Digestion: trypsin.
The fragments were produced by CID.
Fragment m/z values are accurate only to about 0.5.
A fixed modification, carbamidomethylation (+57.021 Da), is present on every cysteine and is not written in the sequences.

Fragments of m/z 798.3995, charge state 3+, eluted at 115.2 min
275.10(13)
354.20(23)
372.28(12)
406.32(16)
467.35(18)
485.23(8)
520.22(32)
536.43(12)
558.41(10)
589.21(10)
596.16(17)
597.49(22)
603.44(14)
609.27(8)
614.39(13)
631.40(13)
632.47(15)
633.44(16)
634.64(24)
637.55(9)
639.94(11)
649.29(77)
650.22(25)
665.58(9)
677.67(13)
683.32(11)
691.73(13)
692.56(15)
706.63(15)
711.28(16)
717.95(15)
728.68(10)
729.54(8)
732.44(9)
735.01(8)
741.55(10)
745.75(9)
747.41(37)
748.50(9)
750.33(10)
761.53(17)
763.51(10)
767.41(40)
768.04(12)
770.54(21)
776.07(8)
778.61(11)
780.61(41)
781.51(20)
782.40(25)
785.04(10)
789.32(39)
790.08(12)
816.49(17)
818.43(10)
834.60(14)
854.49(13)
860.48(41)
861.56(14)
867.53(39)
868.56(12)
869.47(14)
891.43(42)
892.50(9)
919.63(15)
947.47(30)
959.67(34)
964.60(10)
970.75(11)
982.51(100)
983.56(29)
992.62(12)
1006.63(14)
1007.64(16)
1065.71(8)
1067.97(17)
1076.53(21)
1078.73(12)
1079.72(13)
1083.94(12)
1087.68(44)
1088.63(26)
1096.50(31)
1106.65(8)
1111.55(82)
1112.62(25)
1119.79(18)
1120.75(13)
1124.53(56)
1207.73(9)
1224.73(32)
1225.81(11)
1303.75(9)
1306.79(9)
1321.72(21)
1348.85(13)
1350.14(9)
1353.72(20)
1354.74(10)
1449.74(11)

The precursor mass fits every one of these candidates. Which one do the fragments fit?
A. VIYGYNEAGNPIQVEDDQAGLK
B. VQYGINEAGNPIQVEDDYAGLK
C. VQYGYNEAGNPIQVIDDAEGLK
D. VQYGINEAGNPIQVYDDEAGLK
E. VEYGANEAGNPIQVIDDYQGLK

Final answer: C, VQYGYNEAGNPIQVIDDAEGLK. Count of matched b and y ions: 2 for A, 2 for B, 15 for C, 3 for D and 6 for E.

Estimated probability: 90%
Peak assignments: 982.51 = b9, 649.29 = y12^2, 1124.53 = b21^2, 1087.68 = y10, 860.48 = y8, 767.41 = b14^2, 747.41 = y7, 959.67 = y9, 1096.50 = b10, 983.56 = b9 13C, 1088.63 = y10 13C, 597.49 = b11^2, 770.54 = y15^2, 632.47 = y6, 706.63 = y13^2, 717.95 = b13^2, 861.56 = y8 13C, 614.39 = y6-H2O, 854.49 = b7, 748.50 = y7 13C, 735.01 = y14^2